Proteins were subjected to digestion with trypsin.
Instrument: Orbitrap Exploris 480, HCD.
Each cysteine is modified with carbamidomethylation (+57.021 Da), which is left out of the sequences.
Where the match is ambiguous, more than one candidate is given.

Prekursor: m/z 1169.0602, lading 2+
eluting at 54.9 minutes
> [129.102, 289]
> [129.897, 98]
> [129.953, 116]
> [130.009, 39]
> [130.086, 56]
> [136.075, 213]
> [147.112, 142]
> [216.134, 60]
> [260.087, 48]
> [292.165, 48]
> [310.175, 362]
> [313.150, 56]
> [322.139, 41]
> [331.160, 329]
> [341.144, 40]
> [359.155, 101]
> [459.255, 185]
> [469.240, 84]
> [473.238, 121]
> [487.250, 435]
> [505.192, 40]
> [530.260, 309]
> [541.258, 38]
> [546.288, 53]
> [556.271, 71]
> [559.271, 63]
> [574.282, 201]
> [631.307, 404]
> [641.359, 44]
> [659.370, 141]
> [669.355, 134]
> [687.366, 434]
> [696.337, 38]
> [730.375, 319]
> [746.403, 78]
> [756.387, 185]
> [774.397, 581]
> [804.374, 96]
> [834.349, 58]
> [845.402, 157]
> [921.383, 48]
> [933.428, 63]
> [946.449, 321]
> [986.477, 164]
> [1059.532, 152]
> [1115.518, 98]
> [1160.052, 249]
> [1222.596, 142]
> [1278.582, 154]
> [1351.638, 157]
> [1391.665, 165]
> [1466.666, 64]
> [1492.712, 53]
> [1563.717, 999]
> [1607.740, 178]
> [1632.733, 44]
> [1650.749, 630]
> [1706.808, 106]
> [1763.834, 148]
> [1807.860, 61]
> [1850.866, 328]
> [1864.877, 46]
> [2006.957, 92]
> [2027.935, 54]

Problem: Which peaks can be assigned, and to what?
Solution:
  147.11 y_1+
  310.18 y_2+
  473.24 y_3+
  530.26 y_4+
  631.31 y_5+
  730.38 y_6+
  845.40 y_7+
  946.45 y_8+
  1059.53 y_9+
  1222.60 y_10+
  1351.64 y_11+
  1466.67 y_12+
  1563.72 y_13+
  1650.75 y_14+
  1763.83 y_15+
  1850.87 y_16+
  2006.96 y_18+
  216.13 b_2+
  331.16 b_3+
  487.25 b_5+
  574.28 b_6+
  687.37 b_7+
  774.40 b_8+
  986.48 b_10+
  1115.52 b_11+
  1278.58 b_12+
  1391.67 b_13+
  696.34 b_13++
  1492.71 b_14+
  1607.74 b_15+
  804.37 b_15++
  1706.81 b_16+
  1807.86 b_17+
  1864.88 b_18+
  2027.94 b_19+
  129.10 y_1-H2O+
  130.09 y_1-NH3+
  292.17 y_2-H2O+
  1632.73 y_14-H2O+
  313.15 b_3-H2O+
  469.24 b_5-H2O+
  556.27 b_6-H2O+
  669.36 b_7-H2O+
  756.39 b_8-H2O+
  459.26 a_5+
  546.29 a_6+
  659.37 a_7+
  746.40 a_8+
  1160.05 prec-H2O++
  260.09 int SDG
  322.14 int TGY
  359.16 int SDGV
  505.19 int PDEY
  136.08 Imm-Y

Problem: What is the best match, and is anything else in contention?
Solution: KSDGVSLSPDEYITDVTGYYK
Reliability: 99%

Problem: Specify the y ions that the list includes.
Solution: y1, y2, y3, y4, y5, y6, y7, y8, y9, y10, y11, y12, y13, y14, y15, y16 and y18.

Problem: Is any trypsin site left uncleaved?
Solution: After K1; 1 in total.

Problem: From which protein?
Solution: Jacalin-type lectin domain-containing protein (HID58_002894, A0ABQ8ENJ6, Brassica napus), residues 49 to 69; the same sequence is also encoded elsewhere (other genes: 5).

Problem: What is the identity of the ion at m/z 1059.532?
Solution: The ion observed at m/z 1059.532 is y_9+. It represents the last 9 residues (ITDVTGYYK), charge 1+.